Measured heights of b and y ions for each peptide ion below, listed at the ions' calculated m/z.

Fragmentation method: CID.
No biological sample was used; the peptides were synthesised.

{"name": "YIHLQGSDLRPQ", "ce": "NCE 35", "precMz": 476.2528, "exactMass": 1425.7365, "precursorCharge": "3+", "ms2": [[147.076,1,"y1"],[207.610,1,"b3++"],[244.129,22,"y2"],[257.161,5,"y4++"],[264.152,1,"b4++"],[277.155,12,"b2"],[314.674,15,"y5++"],[328.182,31,"b5++"],[356.692,7,"b6++"],[358.190,14,"y6++"],[386.701,16,"y7++"],[400.208,97,"b7++"],[400.230,97,"y3"],[414.214,16,"b3"],[450.730,6,"y8++"],[457.722,89,"b8++"],[507.272,6,"y9++"],[513.314,83,"y4"],[514.264,35,"b9++"],[527.298,11,"b4"],[575.802,28,"y10++"],[592.315,45,"b10++"],[628.341,100,"y5"],[632.344,18,"y11++"],[640.841,5,"b11++"],[655.356,33,"b5"],[712.378,17,"b6"],[715.373,11,"y6"],[772.395,30,"y7"],[799.410,11,"b7"],[900.453,1,"y8"],[914.437,15,"b8"],[1013.537,1,"y9"],[1027.521,1,"b9"],[1183.622,1,"b10"]]}

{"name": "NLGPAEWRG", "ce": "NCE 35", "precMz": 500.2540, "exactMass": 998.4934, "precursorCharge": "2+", "ms2": [[228.134,34,"b2"],[232.140,2,"y2"],[274.135,1,"y4++"],[285.156,15,"b3"],[309.653,1,"y5++"],[358.180,9,"y6++"],[382.208,1,"b4"],[386.690,25,"y7++"],[418.220,12,"y3"],[443.233,14,"y8++"],[453.246,1,"b5"],[462.738,8,"b8++"],[547.262,5,"y4"],[582.288,4,"b6"],[618.299,2,"y5"],[715.352,50,"y6"],[768.367,1,"b7"],[772.374,100,"y7"],[885.458,1,"y8"]]}

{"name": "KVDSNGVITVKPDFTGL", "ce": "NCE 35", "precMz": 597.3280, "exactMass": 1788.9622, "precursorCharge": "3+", "ms2": [[189.123,5,"y2"],[228.171,1,"b2"],[290.171,3,"y3"],[301.151,1,"b6++"],[343.198,1,"b3"],[350.685,3,"b7++"],[389.211,1,"y7++"],[407.227,4,"b8++"],[430.230,1,"b4"],[437.239,2,"y4"],[438.745,3,"y8++"],[457.751,5,"b9++"],[489.269,10,"y9++"],[507.285,7,"b10++"],[544.273,6,"b5"],[545.811,10,"y10++"],[552.266,3,"y5"],[571.332,14,"b11++"],[601.294,2,"b6"],[649.319,15,"y6"],[677.372,2,"b13++"],[700.362,22,"b7"],[724.393,2,"y14++"],[750.906,20,"b14++"],[777.414,15,"y7"],[801.430,88,"b15++"],[813.446,12,"b8"],[829.941,100,"b16++"],[831.441,58,"y16++"],[876.483,8,"y8"],[914.494,2,"b9"],[977.530,11,"y9"],[1013.563,14,"b10"],[1090.614,3,"y10"],[1141.658,1,"b11"],[1447.779,1,"y14"]]}

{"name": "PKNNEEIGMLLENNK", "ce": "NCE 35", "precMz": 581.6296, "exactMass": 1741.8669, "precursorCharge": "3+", "ms2": [[170.603,1,"b3++"],[188.103,1,"y3++"],[226.155,8,"b2"],[261.156,6,"y2"],[292.145,2,"b5++"],[340.198,3,"b3"],[356.667,6,"b6++"],[365.708,13,"y6++"],[375.199,18,"y3"],[413.209,13,"b7++"],[431.229,15,"y7++"],[454.241,9,"b4"],[459.739,9,"y8++"],[504.241,59,"y4"],[507.240,44,"b9++"],[516.281,18,"y9++"],[563.782,60,"b10++"],[617.325,100,"y5"],[620.324,36,"b11++"],[645.324,7,"y11++"],[684.845,22,"b12++"],[702.345,4,"y12++"],[712.326,14,"b6"],[730.409,47,"y6"],[741.867,22,"b13++"],[759.367,6,"y13++"],[798.888,9,"b14++"],[823.414,5,"y14++"],[825.410,19,"b7"],[861.450,13,"y7"],[882.432,9,"b8"],[918.471,26,"y8"],[1013.472,20,"b9"],[1031.555,3,"y9"],[1126.556,6,"b10"]]}

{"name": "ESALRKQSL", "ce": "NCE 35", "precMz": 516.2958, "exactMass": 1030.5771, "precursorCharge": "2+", "ms2": [[217.082,3,"b2"],[219.134,14,"y2"],[238.147,1,"y4++"],[288.119,6,"b3"],[316.198,1,"y5++"],[343.203,12,"b6++"],[347.193,7,"y3"],[372.740,6,"y6++"],[401.203,2,"b4"],[407.233,42,"b7++"],[408.259,39,"y7++"],[450.749,82,"b8++"],[451.775,100,"y8++"],[475.287,22,"y4"],[557.304,15,"b5"],[631.389,22,"y5"],[685.399,49,"b6"],[744.473,13,"y6"],[813.458,13,"b7"],[815.510,12,"y7"],[900.490,2,"b8"],[902.542,1,"y8"]]}

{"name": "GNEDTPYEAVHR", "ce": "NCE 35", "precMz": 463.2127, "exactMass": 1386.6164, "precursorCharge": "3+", "ms2": [[172.072,11,"b2"],[175.119,1,"y1"],[206.127,1,"y3++"],[241.645,1,"y4++"],[301.114,7,"b3"],[312.178,1,"y2"],[411.246,2,"y3"],[416.141,3,"b4"],[436.225,29,"y7++"],[482.283,5,"y4"],[486.749,46,"y8++"],[517.189,2,"b5"],[544.262,72,"y9++"],[607.260,2,"b11++"],[608.783,100,"y10++"],[611.326,2,"y5"],[614.242,1,"b6"],[774.389,1,"y6"],[777.305,1,"b7"],[871.442,1,"y7"],[906.348,1,"b8"]]}

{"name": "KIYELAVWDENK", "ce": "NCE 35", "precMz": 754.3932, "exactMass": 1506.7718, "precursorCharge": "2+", "ms2": [[242.186,6,"b2"],[261.156,13,"y2"],[390.198,15,"y3"],[405.250,6,"b3"],[409.245,1,"b7++"],[431.209,2,"y7++"],[502.284,1,"b8++"],[505.225,25,"y4"],[534.292,10,"b4"],[552.272,1,"y9++"],[624.319,1,"b10++"],[633.804,2,"y10++"],[647.376,32,"b5"],[681.340,2,"b11++"],[690.346,16,"y11++"],[691.305,76,"y5"],[718.413,39,"b6"],[790.373,55,"y6"],[817.482,68,"b7"],[861.410,75,"y7"],[974.494,49,"y8"],[1003.561,30,"b8"],[1103.537,27,"y9"],[1118.588,40,"b9"],[1247.631,26,"b10"],[1266.600,100,"y10"],[1361.674,9,"b11"],[1379.684,48,"y11"]]}

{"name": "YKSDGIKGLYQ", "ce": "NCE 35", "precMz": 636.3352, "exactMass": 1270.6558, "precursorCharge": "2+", "ms2": [[276.127,1,"b5++"],[292.166,24,"b2"],[310.140,16,"y2"],[361.216,2,"y6++"],[379.198,4,"b3"],[423.224,1,"y3"],[425.227,1,"b8++"],[447.240,1,"y8++"],[480.245,5,"y4"],[490.756,1,"y9++"],[494.225,18,"b4"],[551.246,2,"b5"],[554.803,19,"y10++"],[563.301,20,"b10++"],[608.340,22,"y5"],[664.330,21,"b6"],[721.424,2,"y6"],[778.446,29,"y7"],[792.425,16,"b7"],[849.446,2,"b8"],[893.473,16,"y8"],[962.531,27,"b9"],[980.505,100,"y9"],[1108.600,1,"y10"],[1125.594,38,"b10"]]}

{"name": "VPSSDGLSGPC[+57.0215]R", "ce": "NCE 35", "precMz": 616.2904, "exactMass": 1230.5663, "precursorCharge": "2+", "ms2": [[175.119,1,"y1"],[197.128,2,"b2"],[284.160,2,"b3"],[335.150,1,"y2"],[345.174,1,"y6++"],[371.193,2,"b4"],[373.684,1,"y7++"],[431.198,1,"y8++"],[432.202,6,"y3"],[474.714,1,"y9++"],[486.219,10,"b5"],[489.224,17,"y4"],[518.230,1,"y10++"],[543.241,2,"b6"],[566.756,100,"y11++"],[576.256,31,"y5"],[656.325,4,"b7"],[689.340,4,"y6"],[743.357,3,"b8"],[746.361,22,"y7"],[800.378,1,"b9"],[861.388,8,"y8"],[897.431,1,"b10"],[948.420,9,"y9"],[1035.452,19,"y10"],[1057.462,2,"b11"],[1132.505,3,"y11"]]}

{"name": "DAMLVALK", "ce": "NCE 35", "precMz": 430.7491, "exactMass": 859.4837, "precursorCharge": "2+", "ms2": [[147.113,7,"y1"],[187.071,33,"b2"],[260.197,15,"y2"],[272.197,2,"y5++"],[318.112,38,"b3"],[331.234,22,"y3"],[337.717,19,"y6++"],[373.236,3,"y7++"],[430.302,1,"y4"],[431.196,1,"b4"],[530.264,11,"b5"],[543.386,79,"y5"],[601.301,6,"b6"],[674.427,100,"y6"],[714.385,9,"b7"],[745.464,1,"y7"]]}

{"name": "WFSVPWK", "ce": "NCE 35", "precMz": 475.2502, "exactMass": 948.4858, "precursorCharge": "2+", "ms2": [[147.113,1,"y1"],[308.676,1,"y5++"],[333.192,1,"y2"],[334.155,36,"b2"],[382.211,1,"y6++"],[421.187,3,"b3"],[430.245,14,"y3"],[520.255,2,"b4"],[529.313,5,"y4"],[616.345,100,"y5"],[617.308,24,"b5"],[763.414,12,"y6"],[803.388,6,"b6"]]}